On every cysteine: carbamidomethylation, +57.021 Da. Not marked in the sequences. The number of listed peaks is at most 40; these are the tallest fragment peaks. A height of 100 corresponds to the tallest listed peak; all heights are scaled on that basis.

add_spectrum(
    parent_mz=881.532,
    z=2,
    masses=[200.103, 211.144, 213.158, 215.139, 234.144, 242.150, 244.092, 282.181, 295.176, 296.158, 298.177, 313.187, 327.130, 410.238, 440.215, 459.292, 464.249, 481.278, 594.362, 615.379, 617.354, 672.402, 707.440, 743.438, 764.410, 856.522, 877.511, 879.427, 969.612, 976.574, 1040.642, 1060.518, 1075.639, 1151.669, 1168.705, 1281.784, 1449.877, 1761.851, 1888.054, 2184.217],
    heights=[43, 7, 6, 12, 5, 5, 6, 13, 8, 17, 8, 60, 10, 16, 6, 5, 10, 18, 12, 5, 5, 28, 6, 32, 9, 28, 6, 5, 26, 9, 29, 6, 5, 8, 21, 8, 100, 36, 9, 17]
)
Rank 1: QAIPALQALLAGGVAAAVK (confidence 0.99)
Chemical formula: C80H140N22O22; Backbone bonds with an ion: 12 of 18; Protein: Phycocyanobilin lyase subunit alpha (cpcE, P31967); Location: 113-131
Peak assignments:
- 459.292: y5
- 615.379: y7
- 672.402: y8
- 743.438: y9
- 856.522: y10
- 969.612: y11
- 1040.642: y12
- 1168.705: y13
- 1281.784: y14
- 1449.877: y16
- 200.103: b2
- 313.187: b3
- 410.238: b4
- 481.278: b5
- 594.362: b6
- 1151.669: y13-NH3
- 295.176: b3-H2O
- 296.158: b3-NH3
- 464.249: b5-NH3
- 211.144: int IP
- 242.150: int LQ
- 282.181: int AIP

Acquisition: Organisms in this study: Synechococcus sp. and Picosynechococcus sp. PCC 7002. The sample: strain: PCC 7002; material: cells; medium: A+ medium, 37 °C, continuous light; treatment: biotin-phenol 2.5 mM 30 min then H2O2 10 mM 1 min (APEX2 labelling); extract: streptavidin enrichment of biotinylated proteins, on-bead trypsin digest. Protease for the digest: trypsin. For these measurements the instrument was Q Exactive HF-X. Fragments with a clear isotope pattern were recalculated as singly charged ions.